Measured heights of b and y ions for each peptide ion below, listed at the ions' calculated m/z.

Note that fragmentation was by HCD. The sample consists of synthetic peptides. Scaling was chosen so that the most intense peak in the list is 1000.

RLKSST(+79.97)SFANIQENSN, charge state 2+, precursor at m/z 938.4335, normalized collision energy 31
133.061 160 [y(1)]
220.093 430 [y(2)]
270.192 210 [b(2)]
334.136 330 [y(3)]
398.287 450 [b(3)]
463.178 230 [y(4)]
485.319 120 [b(4)]
529.755 80 [b(9)++]
572.352 100 [b(5)]
586.777 750 [b(10)++]
591.237 620 [y(5)]
643.319 320 [b(11)++]
704.321 190 [y(6)]
707.348 350 [b(12)++]
753.365 240 [b(6)]
771.869 500 [b(13)++]
828.891 330 [b(14)++]
840.398 180 [b(7)]
872.407 1000 [b(15)++]
987.466 290 [b(8)]
1058.503 530 [b(9)]
1172.546 730 [b(10)]
1285.630 810 [b(11)]
1413.689 560 [b(12)]
1542.731 110 [b(13)]

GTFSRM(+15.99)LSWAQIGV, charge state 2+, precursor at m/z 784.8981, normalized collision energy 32
118.086 70 [y(1)]
159.076 50 [b(2)]
175.108 400 [y(2)]
288.192 520 [y(3)]
416.250 120 [y(4)]
448.718 100 [b(8)++]
541.758 260 [b(9)++]
549.278 100 [b(5)]
577.277 350 [b(10)++]
641.306 170 [b(11)++]
696.313 110 [b(6)]
697.848 120 [b(12)++]
809.397 490 [b(7)]
896.429 680 [b(8)]
1082.509 580 [b(9)]
1153.546 840 [b(10)]
1281.604 1000 [b(11)]